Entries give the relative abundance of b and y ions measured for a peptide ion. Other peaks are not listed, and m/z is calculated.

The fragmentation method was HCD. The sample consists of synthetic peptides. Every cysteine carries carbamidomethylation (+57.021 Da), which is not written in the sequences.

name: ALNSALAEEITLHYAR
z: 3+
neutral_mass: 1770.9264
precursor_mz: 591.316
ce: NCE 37
data:
- [175.119, 29, "y1"]
- [185.128, 82, "b2"]
- [246.156, 16, "y2"]
- [273.643, 11, "y4 2+"]
- [299.171, 13, "b3"]
- [330.185, 4, "y5 2+"]
- [380.709, 7, "y6 2+"]
- [386.203, 14, "b4"]
- [409.219, 43, "y3"]
- [437.251, 9, "y7 2+"]
- [457.241, 6, "b5"]
- [501.772, 8, "y8 2+"]
- [546.278, 75, "y4"]
- [566.293, 11, "y9 2+"]
- [601.812, 17, "y10 2+"]
- [641.362, 3, "b7"]
- [658.354, 6, "y11 2+"]
- [659.362, 46, "y5"]
- [693.872, 4, "y12 2+"]
- [737.388, 4, "y13 2+"]
- [760.410, 100, "y6"]
- [770.404, 5, "b8"]
- [794.410, 4, "y14 2+"]
- [873.494, 63, "y7"]
- [1002.537, 59, "y8"]
- [1012.531, 4, "b10"]
- [1113.579, 10, "b11"]
- [1131.579, 63, "y9"]
- [1202.616, 63, "y10"]
- [1315.700, 17, "y11"]
- [1386.738, 3, "y12"]

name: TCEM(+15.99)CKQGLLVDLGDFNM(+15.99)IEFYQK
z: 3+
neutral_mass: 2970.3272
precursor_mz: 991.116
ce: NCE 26
data:
- [147.113, 22, "y1"]
- [262.086, 26, "b2"]
- [438.235, 41, "y3"]
- [538.164, 14, "b4"]
- [562.730, 49, "b9 2+"]
- [585.303, 43, "y4"]
- [619.272, 26, "b10 2+"]
- [714.346, 39, "y5"]
- [726.320, 70, "b12 2+"]
- [827.430, 41, "y6"]
- [974.465, 100, "y7"]
- [1072.960, 16, "b18 2+"]
- [1088.508, 29, "y8"]
- [1124.453, 20, "b9"]
- [1235.577, 28, "y9"]
- [1350.604, 31, "y10"]
- [1407.625, 81, "y11"]
- [1635.736, 25, "y13"]

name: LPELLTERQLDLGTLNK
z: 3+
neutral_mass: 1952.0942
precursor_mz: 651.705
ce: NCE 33
data:
- [131.081, 1, "y2 2+"]
- [147.113, 29, "y1"]
- [211.144, 26, "b2"]
- [261.156, 68, "y2"]
- [340.187, 75, "b3"]
- [374.240, 20, "y3"]
- [453.271, 18, "b4"]
- [475.287, 8, "y4"]
- [532.309, 24, "y5"]
- [540.806, 5, "b9 2+"]
- [566.355, 1, "b5"]
- [579.336, 7, "y10 2+"]
- [643.857, 11, "y11 2+"]
- [645.393, 44, "y6"]
- [654.862, 12, "b11 2+"]
- [694.381, 50, "y12 2+"]
- [739.914, 2, "b13 2+"]
- [750.923, 67, "y13 2+"]
- [760.420, 15, "y7"]
- [807.465, 100, "y14 2+"]
- [871.986, 93, "y15 2+"]
- [873.504, 4, "y8"]
- [920.512, 43, "y16 2+"]
- [1001.563, 2, "y9"]
- [1080.605, 8, "b9"]
- [1157.664, 2, "y10"]
- [1308.716, 5, "b11"]
- [1387.754, 3, "y12"]
- [1500.838, 1, "y13"]
- [1579.869, 4, "b14"]

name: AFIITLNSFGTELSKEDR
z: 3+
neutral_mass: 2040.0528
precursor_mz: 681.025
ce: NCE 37
data:
- [175.119, 26, "y1"]
- [219.113, 100, "b2"]
- [290.146, 19, "y2"]
- [332.197, 31, "b3"]
- [374.203, 1, "y6 2+"]
- [419.188, 10, "y3"]
- [438.725, 1, "y7 2+"]
- [445.281, 2, "b4"]
- [489.249, 3, "y8 2+"]
- [517.759, 8, "y9 2+"]
- [546.329, 1, "b5"]
- [547.283, 10, "y4"]
- [591.293, 11, "y10 2+"]
- [634.315, 28, "y5"]
- [634.810, 11, "y11 2+"]
- [691.831, 14, "y12 2+"]
- [747.400, 25, "y6"]
- [798.897, 8, "y14 2+"]
- [855.439, 2, "y15 2+"]
- [876.442, 16, "y7"]
- [977.490, 14, "y8"]
- [1034.511, 57, "y9"]
- [1181.580, 24, "y10"]
- [1268.612, 22, "y11"]
- [1382.655, 19, "y12"]
- [1495.739, 3, "y13"]
- [1596.786, 2, "y14"]

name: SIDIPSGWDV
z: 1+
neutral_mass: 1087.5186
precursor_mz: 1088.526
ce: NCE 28
data:
- [201.123, 4, "b2"]
- [233.113, 1, "y2"]
- [316.150, 18, "b3"]
- [419.193, 1, "y3"]
- [429.234, 3, "b4"]
- [476.214, 1, "y4"]
- [526.287, 2, "b5"]
- [563.246, 1, "y5"]
- [613.319, 1, "b6"]
- [660.299, 100, "y6"]
- [670.341, 1, "b7"]
- [773.383, 5, "y7"]
- [856.420, 4, "b8"]
- [888.410, 1, "y8"]
- [971.447, 1, "b9"]

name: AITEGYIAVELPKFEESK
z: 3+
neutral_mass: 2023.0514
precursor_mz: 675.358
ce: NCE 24
data:
- [147.113, 1, "y1"]
- [185.128, 22, "b2"]
- [234.145, 4, "y2"]
- [286.176, 6, "b3"]
- [363.187, 1, "y3"]
- [415.219, 2, "b4"]
- [432.727, 1, "y7 2+"]
- [472.240, 1, "b5"]
- [489.269, 1, "y8 2+"]
- [492.230, 1, "y4"]
- [553.790, 1, "y9 2+"]
- [603.324, 2, "y10 2+"]
- [635.304, 2, "b6"]
- [638.843, 7, "y11 2+"]
- [695.385, 11, "y12 2+"]
- [748.388, 1, "b7"]
- [767.393, 1, "y6"]
- [776.917, 7, "y13 2+"]
- [805.427, 39, "y14 2+"]
- [819.425, 1, "b8"]
- [864.446, 5, "y7"]
- [869.949, 19, "y15 2+"]
- [920.472, 100, "y16 2+"]
- [977.014, 1, "y17 2+"]
- [977.530, 3, "y8"]
- [1047.536, 1, "b10"]
- [1106.573, 4, "y9"]
- [1205.641, 2, "y10"]
- [1276.678, 4, "y11"]
- [1389.762, 1, "y12"]

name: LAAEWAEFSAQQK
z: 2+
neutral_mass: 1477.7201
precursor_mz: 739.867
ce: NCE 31
data:
- [147.113, 10, "y1"]
- [185.128, 92, "b2"]
- [256.166, 50, "b3"]
- [275.171, 18, "y2"]
- [385.208, 33, "b4"]
- [403.230, 15, "y3"]
- [474.267, 27, "y4"]
- [547.767, 2, "y9 2+"]
- [561.299, 46, "y5"]
- [571.287, 10, "b5"]
- [642.325, 7, "b6"]
- [708.367, 54, "y6"]
- [771.367, 4, "b7"]
- [837.410, 64, "y7"]
- [908.447, 100, "y8"]
- [1094.526, 70, "y9"]
- [1223.569, 19, "y10"]
- [1294.606, 21, "y11"]
- [1365.643, 7, "y12"]

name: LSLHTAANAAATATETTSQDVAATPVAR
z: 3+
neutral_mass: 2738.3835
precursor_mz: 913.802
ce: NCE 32
data:
- [175.119, 24, "y1"]
- [246.156, 17, "y2"]
- [440.238, 26, "b9 2+"]
- [442.277, 100, "y4"]
- [475.756, 21, "b10 2+"]
- [543.325, 62, "y5"]
- [552.314, 15, "b5"]
- [614.362, 58, "y6"]
- [623.351, 18, "b6"]
- [685.399, 91, "y7"]
- [784.468, 48, "y8"]
- [879.468, 39, "b9"]
- [899.495, 64, "y9"]
- [950.505, 43, "b10"]
- [1021.543, 56, "b11"]
- [1027.553, 31, "y10"]
- [1114.585, 60, "y11"]
- [1215.633, 49, "y12"]
- [1316.680, 49, "y13"]
- [1546.771, 17, "y15"]

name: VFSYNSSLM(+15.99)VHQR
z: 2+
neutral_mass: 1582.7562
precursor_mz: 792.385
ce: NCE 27
data:
- [175.119, 39, "y1"]
- [247.144, 55, "b2"]
- [303.178, 44, "y2"]
- [334.176, 39, "b3"]
- [440.236, 65, "y3"]
- [539.305, 30, "y4"]
- [669.317, 100, "y11 2+"]
- [686.340, 35, "y5"]
- [799.424, 29, "y6"]
- [886.456, 54, "y7"]
- [973.488, 56, "y8"]
- [1087.531, 86, "y9"]
- [1337.627, 83, "y11"]